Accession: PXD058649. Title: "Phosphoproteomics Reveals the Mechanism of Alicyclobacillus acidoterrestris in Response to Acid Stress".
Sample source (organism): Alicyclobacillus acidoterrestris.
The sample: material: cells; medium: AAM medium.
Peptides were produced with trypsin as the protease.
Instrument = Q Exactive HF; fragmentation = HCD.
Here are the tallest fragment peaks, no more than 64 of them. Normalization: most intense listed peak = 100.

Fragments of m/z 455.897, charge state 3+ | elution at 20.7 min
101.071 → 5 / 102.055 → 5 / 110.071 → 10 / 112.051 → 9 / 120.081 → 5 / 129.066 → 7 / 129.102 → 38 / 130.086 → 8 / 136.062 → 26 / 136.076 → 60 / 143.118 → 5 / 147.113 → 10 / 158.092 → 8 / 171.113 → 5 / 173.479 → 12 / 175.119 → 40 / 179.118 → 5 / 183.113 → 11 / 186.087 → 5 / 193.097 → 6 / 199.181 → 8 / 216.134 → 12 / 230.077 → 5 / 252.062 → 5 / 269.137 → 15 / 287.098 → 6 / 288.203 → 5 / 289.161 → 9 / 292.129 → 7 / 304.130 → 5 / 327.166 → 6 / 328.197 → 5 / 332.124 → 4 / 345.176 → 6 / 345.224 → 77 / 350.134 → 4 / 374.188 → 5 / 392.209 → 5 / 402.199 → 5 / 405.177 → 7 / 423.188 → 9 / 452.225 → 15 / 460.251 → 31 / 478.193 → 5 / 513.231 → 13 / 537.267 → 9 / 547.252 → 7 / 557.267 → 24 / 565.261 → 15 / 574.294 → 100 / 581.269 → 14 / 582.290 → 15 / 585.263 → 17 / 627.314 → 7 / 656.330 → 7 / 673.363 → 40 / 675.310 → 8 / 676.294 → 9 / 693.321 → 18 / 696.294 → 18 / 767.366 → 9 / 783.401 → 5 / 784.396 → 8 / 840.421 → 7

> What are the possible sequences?
SKEGYQVNDGIR, confident

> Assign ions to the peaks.
- imm(Q), 101.071
- imm(E), 102.055
- imm(Y), 136.076
- internal-GI-CO, 143.118
- y1-NH3, 158.092
- internal-GI, 171.113
- y1, 175.119
- b2, 216.134
- internal-ND, 230.077
- internal-NDG, 287.098
- y2, 288.203
- internal-YQ, 292.129
- b3-H2O, 327.166
- y3-NH3, 328.197
- internal-EGY-H2O, 332.124
- b3, 345.176
- y3, 345.224
- internal-EGY, 350.134
- y7-H2O++, 392.209
- b4, 402.199
- y4, 460.251
- internal-EGYQ, 478.193
- a5, 537.267
- b5-H2O, 547.252
- y5-NH3, 557.267
- b5, 565.261
- y5, 574.294
- y6-NH3, 656.330
- y6, 673.363
- b6-H2O, 675.310
- b6-NH3, 676.294
- b6, 693.321
- y7-NH3, 784.396

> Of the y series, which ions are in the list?
y1, y2, y3, y4, y5 and y6.

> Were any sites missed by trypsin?
The sequence shows 1: after K2.

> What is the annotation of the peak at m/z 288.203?
The peak at m/z 288.203 is y2: the last 2 residues (IR), charge 1+.